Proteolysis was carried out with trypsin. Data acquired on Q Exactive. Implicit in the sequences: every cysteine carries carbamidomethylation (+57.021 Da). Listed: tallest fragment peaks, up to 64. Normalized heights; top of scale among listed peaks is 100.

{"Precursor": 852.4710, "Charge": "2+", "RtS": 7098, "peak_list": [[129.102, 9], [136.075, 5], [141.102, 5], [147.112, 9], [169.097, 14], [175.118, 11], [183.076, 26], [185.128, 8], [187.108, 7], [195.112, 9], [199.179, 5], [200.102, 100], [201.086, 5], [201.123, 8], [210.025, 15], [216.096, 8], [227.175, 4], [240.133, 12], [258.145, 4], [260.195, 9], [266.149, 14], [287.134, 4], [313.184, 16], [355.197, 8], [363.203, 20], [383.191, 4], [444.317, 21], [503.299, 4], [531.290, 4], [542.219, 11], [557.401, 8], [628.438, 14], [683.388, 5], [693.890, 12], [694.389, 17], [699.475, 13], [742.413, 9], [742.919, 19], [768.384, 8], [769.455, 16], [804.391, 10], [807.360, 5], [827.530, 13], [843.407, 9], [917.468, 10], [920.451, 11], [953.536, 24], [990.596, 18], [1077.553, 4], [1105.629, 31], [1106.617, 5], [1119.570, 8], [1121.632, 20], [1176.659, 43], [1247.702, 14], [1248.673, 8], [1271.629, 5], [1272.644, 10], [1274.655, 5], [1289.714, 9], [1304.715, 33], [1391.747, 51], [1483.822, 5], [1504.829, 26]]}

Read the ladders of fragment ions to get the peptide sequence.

The uncharged mass of the precursor at m/z 852.4710 (2+) is 1702.927 Da.

y series, read from the C-terminus, starting from water plus a proton (19.018):
y1 147.112: +128.094 = K
y2 260.195: +113.083 = L/I
y4 444.317: +184.122 = a gap consistent with A + L/I
y5 557.401: +113.084 = L/I
y6 628.438: +71.037 = A
y7 699.475: +71.037 = A
y8 827.530: +128.055 = Q
y9 990.596: +163.066 = Y
y10 1105.629: +115.033 = D
y11 1176.659: +71.030 = A
y12 1247.702: +71.043 = A
y13 1304.715: +57.013 = G
y14 1391.747: +87.032 = S
y15 1504.829: +113.082 = L/I
What remains between the final y ion and the whole peptide (MH+)? 199.11 = a gap consistent with A + Q

The b ions, taken from the N-terminus, build up from a proton (1.007):
b2 200.102: +199.095 = a gap consistent with A + Q
b3 313.184: +113.082 = L/I

That gives [199.095]LSGAADYQAAL[184.122]LK; these steps do not settle the rest. Read L as L or I.

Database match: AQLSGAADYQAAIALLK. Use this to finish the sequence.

199.095 = AQ (calculated 199.096)
184.122 = AL (calculated 184.121)
The peptide's calculated mass is 1702.925 Da.

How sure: 0.99
Assignments: 129.102: y1-H2O, 136.075: Y immonium, 147.112: y1, 183.076: b2-NH3, 185.128: internal AI, 199.179: internal LL-CO, 200.102: b2, 201.123: internal LS, 216.096: internal SGA, 227.175: internal LL, 240.133: internal LSG-H2O, 258.145: internal LSG, 260.195: y2, 287.134: internal SGAA, 313.184: b3, 383.191: b4-NH3, 444.317: y4, 557.401: y5, 628.438: y6, 699.475: y7, 827.530: y8, 990.596: y9, 1105.629: y10, 1176.659: y11, 1247.702: y12, 1304.715: y13, 1391.747: y14, 1504.829: y15